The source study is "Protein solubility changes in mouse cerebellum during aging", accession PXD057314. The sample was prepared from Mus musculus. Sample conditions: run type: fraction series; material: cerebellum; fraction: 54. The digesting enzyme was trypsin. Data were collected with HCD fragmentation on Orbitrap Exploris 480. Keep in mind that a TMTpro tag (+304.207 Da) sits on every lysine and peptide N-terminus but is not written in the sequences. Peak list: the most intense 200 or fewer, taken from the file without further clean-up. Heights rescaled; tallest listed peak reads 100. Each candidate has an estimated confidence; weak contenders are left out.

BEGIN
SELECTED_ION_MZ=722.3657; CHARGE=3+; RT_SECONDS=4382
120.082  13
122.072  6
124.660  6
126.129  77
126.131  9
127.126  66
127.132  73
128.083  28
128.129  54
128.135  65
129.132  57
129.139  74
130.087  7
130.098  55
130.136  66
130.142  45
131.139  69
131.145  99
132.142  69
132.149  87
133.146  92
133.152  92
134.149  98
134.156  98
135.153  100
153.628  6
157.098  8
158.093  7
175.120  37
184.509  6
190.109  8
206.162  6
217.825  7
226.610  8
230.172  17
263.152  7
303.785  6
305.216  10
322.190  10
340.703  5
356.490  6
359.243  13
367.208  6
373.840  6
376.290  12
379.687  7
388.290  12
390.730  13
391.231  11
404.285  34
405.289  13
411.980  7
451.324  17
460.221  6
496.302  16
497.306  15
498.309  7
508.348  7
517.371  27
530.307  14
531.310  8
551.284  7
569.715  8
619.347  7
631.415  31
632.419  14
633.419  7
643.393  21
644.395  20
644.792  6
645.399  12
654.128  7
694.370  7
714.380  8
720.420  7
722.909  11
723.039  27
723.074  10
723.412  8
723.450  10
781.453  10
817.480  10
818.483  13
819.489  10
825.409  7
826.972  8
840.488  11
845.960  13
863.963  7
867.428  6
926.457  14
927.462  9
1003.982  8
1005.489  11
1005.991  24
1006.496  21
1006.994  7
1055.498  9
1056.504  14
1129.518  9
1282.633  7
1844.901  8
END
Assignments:
126.13,tag reporter
126.13,tag reporter
127.13,tag reporter
127.13,tag reporter
128.13,tag reporter
128.14,tag reporter
129.13,tag reporter
129.14,tag reporter
130.14,tag reporter
130.14,tag reporter
131.14,tag reporter
131.15,tag reporter
132.14,tag reporter
132.15,tag reporter
133.15,tag reporter
133.15,tag reporter
134.15,tag reporter
134.16,tag reporter
135.15,tag reporter
158.09,y1-NH3
175.12,y1
305.22,intact tag
322.19,internal HAL
359.24,y3
376.29,a1
379.69,y6^2+
404.29,b1
405.29,b1 isotope
496.30,y4
517.37,b2
631.42,b3
632.42,b3 isotope
633.42,b3 2nd isotope
694.37,y6-CH4SO
817.48,b5
825.41,y7-CH4SO
926.46,y8-CH4SO
927.46,y8-CH4SO isotope
1055.50,y9-CH4SO
Top hit: VLNADTQETMM[+15.9949]DHALR
Estimated probability: 55%
Lower-ranked matches: VLNADTQETM[+15.9949]MDHALR (40%)
Localization is not certain.